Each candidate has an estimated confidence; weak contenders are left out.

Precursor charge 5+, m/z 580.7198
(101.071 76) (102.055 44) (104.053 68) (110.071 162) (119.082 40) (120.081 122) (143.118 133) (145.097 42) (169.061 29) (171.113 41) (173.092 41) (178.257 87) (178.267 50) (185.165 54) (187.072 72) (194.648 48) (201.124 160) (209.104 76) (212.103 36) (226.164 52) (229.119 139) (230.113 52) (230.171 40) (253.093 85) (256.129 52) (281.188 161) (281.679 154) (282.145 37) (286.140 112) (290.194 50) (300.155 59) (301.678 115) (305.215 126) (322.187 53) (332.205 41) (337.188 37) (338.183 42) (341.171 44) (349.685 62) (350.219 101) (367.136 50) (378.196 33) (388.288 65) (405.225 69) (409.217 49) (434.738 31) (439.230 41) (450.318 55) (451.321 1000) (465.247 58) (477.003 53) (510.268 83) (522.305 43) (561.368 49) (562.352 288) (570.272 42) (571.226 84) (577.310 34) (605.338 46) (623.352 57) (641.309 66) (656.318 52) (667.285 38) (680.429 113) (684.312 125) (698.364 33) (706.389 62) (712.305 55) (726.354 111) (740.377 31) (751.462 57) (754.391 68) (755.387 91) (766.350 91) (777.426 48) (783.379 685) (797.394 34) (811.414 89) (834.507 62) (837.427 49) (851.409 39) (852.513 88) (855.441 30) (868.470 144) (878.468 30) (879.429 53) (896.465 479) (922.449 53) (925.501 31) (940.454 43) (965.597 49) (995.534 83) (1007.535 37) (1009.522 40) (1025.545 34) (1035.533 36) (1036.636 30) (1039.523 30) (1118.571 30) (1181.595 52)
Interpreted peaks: 451.321 [y1 +K(tmtpro)]; 226.164 [y1^2]; 290.194 [y2^2 +Q]; 680.429 [y3 +T]; 751.462 [y4 +A]; 852.513 [y5 +T]; 965.597 [y6 +I]; 1036.636 [y7 +A]; 350.219 [b3 +VIH]; 465.247 [b4 +D]; 726.354 [b6 +NF]; 783.379 [b7 +G]; 896.465 [b8 +I]; 995.534 [b9 +V]; 1181.595 [b11 +EG]; 561.368 [y2-18]; 562.352 [y2-17]; 281.679 [y2-17^2]; 834.507 [y5-18]; 332.205 [b3-18]; 766.350 [b7-17]; 879.429 [b8-17]; 855.441 [b16-17^2]; 185.165 [a2]; 698.364 [a6]; 755.387 [a7]; 868.470 [a8]; 577.310 [p-17^5]; 143.118 [internal GI-28]; 145.097 [internal TA-28]; 169.061 [internal EG-18]; 171.113 [internal GI]; 173.092 [internal TA]; 187.072 [internal EG]; 201.124 [internal TV]; 209.104 [internal HA]; 212.103 [internal TQ-18]; 229.119 [internal VE]; 230.113 [internal TQ]; 253.093 [internal HD]; 282.145 [internal EGL-18]; 286.140 [internal VEG]; 300.155 [internal EGL]; 322.187 [internal HAI]; 338.183 [internal TVH]; 367.136 [internal HDN]; 439.230 [internal TTVH]; 101.071 [imm(Q)]; 102.055 [imm(E)]; 104.053 [imm(M)]; 110.071 [imm(H)]; 120.081 [imm(F)]; 305.215 [intact tag]
Potential peptides:
1. VIHDNFGIVEGLMTTVHAITATQK(tmtpro), 0.99
Monoisotopic mass: 2898.5598 Da
Matched intensity: 70%
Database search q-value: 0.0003
Stretches of unproven order: V1-H3, N5-F6, E10-G11, L12-H17

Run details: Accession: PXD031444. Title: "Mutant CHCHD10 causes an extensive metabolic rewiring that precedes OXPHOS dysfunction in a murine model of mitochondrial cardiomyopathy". The origin of the sample is Mus musculus. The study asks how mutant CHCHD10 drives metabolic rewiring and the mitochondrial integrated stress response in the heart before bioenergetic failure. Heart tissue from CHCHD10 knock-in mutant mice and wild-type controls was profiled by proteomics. Sample conditions: material: heart. The enzyme used for digestion was trypsin. Fragmentation: HCD; instrument: Orbitrap Fusion Lumos.